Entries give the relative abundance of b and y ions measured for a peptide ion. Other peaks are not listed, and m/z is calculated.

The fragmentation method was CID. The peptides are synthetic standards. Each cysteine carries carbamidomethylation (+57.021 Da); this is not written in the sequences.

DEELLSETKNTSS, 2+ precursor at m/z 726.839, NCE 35
674.317:100.0 (b12(2+)),669.325:92.4 (y12(2+)),630.801:59.2 (b11(2+)),853.390:54.0 (y8),1260.595:39.6 (b11),600.288:34.1 (b5),637.315:26.5 (y6),487.203:18.7 (b4),966.474:17.7 (y9),536.267:16.2 (y5),
917.410:15.5 (b8),1045.505:14.6 (b9),687.320:14.1 (b6),766.358:12.9 (y7),1159.548:11.9 (b10),374.119:11.3 (b3),816.362:8.2 (b7),1079.558:5.2 (y10),604.804:5.1 (y11(2+)),580.278:4.8 (b10(2+)),
245.077:3.4 (b2),408.173:2.9 (y4),294.130:1.5 (y3),1347.627:0.9 (b12),1208.600:0.9 (y11),523.256:0.8 (b9(2+)),540.283:0.5 (y10(2+)),427.199:0.5 (y8(2+)),319.161:0.1 (y6(2+))

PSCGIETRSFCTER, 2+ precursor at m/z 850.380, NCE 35
1525.641:100.0 (b13),799.340:78.1 (y6),1056.489:71.4 (y8),528.748:67.5 (y8(2+)),901.420:35.0 (b8),758.338:33.0 (y12(2+)),644.271:30.7 (b6),678.322:30.1 (y11(2+)),712.308:25.8 (y5),763.324:21.2 (b13(2+)),
565.240:18.9 (y4),801.854:18.6 (y13(2+)),1135.520:17.6 (b10),402.144:15.3 (b4),1295.551:14.0 (b11),515.228:12.3 (b5),345.123:9.6 (b3),405.209:8.7 (y3),745.319:7.4 (b7),988.452:7.1 (b9),
1396.598:5.4 (b12),648.279:4.9 (b11(2+)),478.224:4.7 (y7(2+)),568.264:4.5 (b10(2+)),593.269:4.2 (y9(2+)),304.162:3.9 (y2),1355.637:3.1 (y11),955.441:3.0 (y7),649.812:2.5 (y10(2+)),1185.532:2.5 (y9),
451.213:1.5 (b8(2+)),1298.616:1.4 (y10),494.729:1.3 (b9(2+)),1602.700:0.2 (y13)

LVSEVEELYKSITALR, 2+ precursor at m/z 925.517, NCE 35
819.441:100.0 (y14(2+)),660.404:84.4 (y6),951.562:83.1 (y8),788.499:59.6 (y7),1322.731:55.6 (y11),1064.646:46.2 (y9),1193.689:39.3 (y10),661.869:28.5 (y11(2+)),711.404:21.1 (y12(2+)),460.288:16.2 (y4),
868.975:15.4 (y15(2+)),573.372:14.8 (y5),899.472:14.4 (b8),1421.800:13.5 (y12),775.925:12.7 (y13(2+)),1062.535:12.2 (b9),786.388:11.4 (b7),1277.662:7.9 (b11),1637.875:7.8 (y14),639.335:6.0 (b11(2+)),
429.234:5.9 (b4),359.240:5.3 (y3),597.348:5.0 (y10(2+)),1390.746:5.0 (b12),781.919:4.6 (b14(2+)),528.303:4.5 (b5),1190.630:4.4 (b10),657.345:3.4 (b6),1675.915:3.2 (b15),1491.794:2.8 (b13),
1562.831:2.8 (b14),838.461:2.7 (b15(2+)),1550.842:2.1 (y13),288.203:1.5 (y2),532.827:1.4 (y9(2+)),476.285:1.4 (y8(2+)),746.401:1.3 (b13(2+)),300.192:0.5 (b3),1736.943:0.2 (y15)

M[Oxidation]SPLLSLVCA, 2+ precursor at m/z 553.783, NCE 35
462.238:100.0 (y4),645.328:84.4 (b6),250.086:45.6 (y2),857.480:42.0 (b8),445.212:31.4 (b4),349.154:26.9 (y3),758.412:14.7 (b7),662.354:10.1 (y6),1017.511:6.0 (b9),775.438:3.7 (y7),
332.127:1.1 (b3),235.075:1.1 (b2),558.296:0.8 (b5),959.523:0.3 (y9),872.491:0.3 (y8)

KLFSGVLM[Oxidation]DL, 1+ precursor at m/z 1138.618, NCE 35
1007.523:100.0 (b9),745.461:74.9 (b7),632.377:64.6 (b6),892.496:30.8 (b8),897.439:24.4 (y8),750.370:13.5 (y7),1010.523:11.9 (y9),476.287:10.0 (b4),507.248:9.5 (y4),394.164:7.5 (y3),
533.308:6.1 (b5),663.338:5.2 (y6),389.255:3.9 (b3),606.317:1.9 (y5)

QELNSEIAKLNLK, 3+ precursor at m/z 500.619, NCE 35
621.874:100.0 (y11(2+)),686.396:76.2 (y12(2+)),686.456:76.2 (y6),487.324:41.6 (y4),615.419:36.3 (y5),799.540:22.3 (y7),677.372:20.7 (b12(2+)),374.240:8.0 (y3),258.108:5.4 (b2),260.197:4.3 (y2),
147.113:3.4 (y1),371.193:2.6 (b3),485.235:2.5 (b4),701.310:2.1 (b6),620.830:2.0 (b11(2+)),885.431:1.7 (b8),563.809:1.6 (b10(2+)),928.583:1.1 (y8),572.267:0.9 (b5),343.732:0.9 (y6(2+)),
1015.615:0.6 (y9),244.166:0.5 (y4(2+)),814.394:0.4 (b7),187.624:0.2 (y3(2+)),1013.526:0.2 (b9),1126.610:0.1 (b10),1129.658:0.1 (y10)

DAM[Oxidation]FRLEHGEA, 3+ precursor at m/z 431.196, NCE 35
479.741:100.0 (y8(2+)),553.258:99.4 (y9(2+)),413.178:39.2 (y4),601.767:25.2 (b10(2+)),508.735:17.3 (b8(2+)),406.206:16.0 (y7(2+)),187.071:15.5 (b2),588.777:10.5 (y10(2+)),319.142:6.5 (b5(2+)),334.107:5.3 (b3),
655.305:4.9 (y6),537.245:3.8 (b9(2+)),375.684:3.1 (b6(2+)),328.156:2.2 (y6(2+)),542.221:2.1 (y5),276.119:1.4 (y3),637.276:1.2 (b5),219.098:1.2 (y2),271.614:0.9 (y5(2+)),440.205:0.5 (b7(2+)),
207.093:0.3 (y4(2+)),879.403:0.3 (b7),750.360:0.2 (b6),811.406:0.1 (y7),1073.483:0.1 (b9),958.474:0.1 (y8),1016.462:0.1 (b8)